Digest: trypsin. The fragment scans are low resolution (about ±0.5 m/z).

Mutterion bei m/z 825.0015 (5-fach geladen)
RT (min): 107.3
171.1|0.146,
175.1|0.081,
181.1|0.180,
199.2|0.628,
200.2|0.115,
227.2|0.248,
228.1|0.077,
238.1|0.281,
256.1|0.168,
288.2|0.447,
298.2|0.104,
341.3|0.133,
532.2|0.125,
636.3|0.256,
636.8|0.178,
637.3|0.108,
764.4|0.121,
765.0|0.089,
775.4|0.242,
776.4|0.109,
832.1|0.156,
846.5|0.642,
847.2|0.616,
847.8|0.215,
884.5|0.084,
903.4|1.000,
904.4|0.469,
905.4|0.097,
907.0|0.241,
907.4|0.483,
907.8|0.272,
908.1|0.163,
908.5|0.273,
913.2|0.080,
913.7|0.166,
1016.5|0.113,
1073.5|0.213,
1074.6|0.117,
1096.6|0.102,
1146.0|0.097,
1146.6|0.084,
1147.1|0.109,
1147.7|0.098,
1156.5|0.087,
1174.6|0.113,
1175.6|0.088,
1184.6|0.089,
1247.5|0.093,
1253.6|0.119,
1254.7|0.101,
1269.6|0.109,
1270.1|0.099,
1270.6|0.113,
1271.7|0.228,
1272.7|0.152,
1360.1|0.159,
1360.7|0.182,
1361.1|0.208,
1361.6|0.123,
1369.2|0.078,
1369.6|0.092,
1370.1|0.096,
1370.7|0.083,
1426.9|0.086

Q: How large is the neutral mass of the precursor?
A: Neutral mass: 4119.971 Da; formula: (m/z − 1.00728) × 5.

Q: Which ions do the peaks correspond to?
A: y1 +R at 175.1, y2 +L at 288.2, y4 +ED at 532.2, y6 +NE at 775.4, y7 +A at 846.5, y8 +G at 903.4, y9 +I at 1016.5, y10 +G at 1073.5, y11 +T at 1174.6, y12 +P at 1271.7, b2 +II at 227.2, b3 +A at 298.2, b8 at 907.4, b21^2 at 1096.6, b22^2 +V at 1146.0, b26^2 at 1369.2, y12-H2O at 1253.6, y25-H2O^2 at 1270.1, b26-H2O^2 at 1360.1, a2 at 199.2, y22^2 or y11-H2O at 1156.5, y6 13C at 776.4, y8 13C at 904.4, y11 13C at 1175.6, y12 13C at 1272.7

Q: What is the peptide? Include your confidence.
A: IIAC(cam)ASYKPSKEESTSGSSHAVMDISLPTGIGANEEDLR
Reliability: secure

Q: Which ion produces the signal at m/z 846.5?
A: m/z 846.5: y7, the last 7 residues (ANEEDLR), charge 1+.

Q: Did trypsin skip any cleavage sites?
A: 1, located after K11.

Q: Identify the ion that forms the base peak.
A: That peak, m/z 903.4, is y8: the last 8 residues (GANEEDLR), charge 1+.